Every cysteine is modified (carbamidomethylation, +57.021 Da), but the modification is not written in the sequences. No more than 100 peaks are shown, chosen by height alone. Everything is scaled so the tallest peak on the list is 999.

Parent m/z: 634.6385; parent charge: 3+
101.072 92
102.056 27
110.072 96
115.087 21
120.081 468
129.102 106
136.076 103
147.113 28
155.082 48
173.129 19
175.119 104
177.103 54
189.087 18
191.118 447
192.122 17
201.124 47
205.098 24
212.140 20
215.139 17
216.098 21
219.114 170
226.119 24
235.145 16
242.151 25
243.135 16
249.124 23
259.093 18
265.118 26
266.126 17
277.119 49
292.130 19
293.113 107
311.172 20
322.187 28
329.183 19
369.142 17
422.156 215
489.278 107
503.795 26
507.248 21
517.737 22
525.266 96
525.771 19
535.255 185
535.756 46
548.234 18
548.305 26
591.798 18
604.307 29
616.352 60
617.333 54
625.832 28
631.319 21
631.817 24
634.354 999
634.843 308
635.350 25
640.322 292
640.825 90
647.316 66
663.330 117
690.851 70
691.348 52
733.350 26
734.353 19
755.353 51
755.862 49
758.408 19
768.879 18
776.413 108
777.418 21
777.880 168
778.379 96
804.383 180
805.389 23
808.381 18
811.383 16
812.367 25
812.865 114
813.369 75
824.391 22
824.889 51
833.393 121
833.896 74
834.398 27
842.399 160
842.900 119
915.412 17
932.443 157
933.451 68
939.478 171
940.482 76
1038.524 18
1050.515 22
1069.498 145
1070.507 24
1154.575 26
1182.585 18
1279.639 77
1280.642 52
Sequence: AFESSTPLHQAEDSQVR
P(correct): 99%
Modifications: none; Elemental formula: C80H124N24O30; Calculated mass: 1900.8915 Da; Mass error: +1.1 ppm; Bond coverage: 12 of 16; Species: Homo sapiens; Precursor neutral mass: 1900.894 Da
Peak identities: 101.072: immonium Q, 102.056: immonium E, 110.072: immonium H, 120.081: immonium F, 175.119: y1, 189.087: internal ST, 191.118: a2, 192.122: a2 isotope, 216.098: internal SQ, 219.114: b2, 249.124: internal FE-CO, 266.126: internal HQ, 277.119: internal FE, 489.278: y4, 535.255: y9^2, 535.756: y9^2 isotope, 591.798: y10^2, 604.307: y5, 631.319: y11-H2O^2, 631.817: y11-NH3^2, 640.322: y11^2, 640.825: y11^2 isotope, 690.851: y12^2, 691.348: y12^2 isotope, 733.350: y6, 734.353: y6 isotope, 768.879: y14-H2O^2, 777.880: y14^2, 778.379: y14^2 isotope, 804.383: y7, 805.389: y7 isotope, 842.399: y15^2, 842.900: y15^2 isotope, 915.412: y8-NH3, 932.443: y8, 933.451: y8 isotope, 1069.498: y9, 1070.507: y9 isotope, 1182.585: y10, 1279.639: y11, 1280.642: y11 isotope

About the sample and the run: The sample under study is from Homo sapiens. Recorded for this sample: material: stimulated saliva; extract: LysC and trypsin digest; method: nano-LC C18 reversed phase, Q Exactive HF, top12 DDA HCD. Fragmentation by HCD.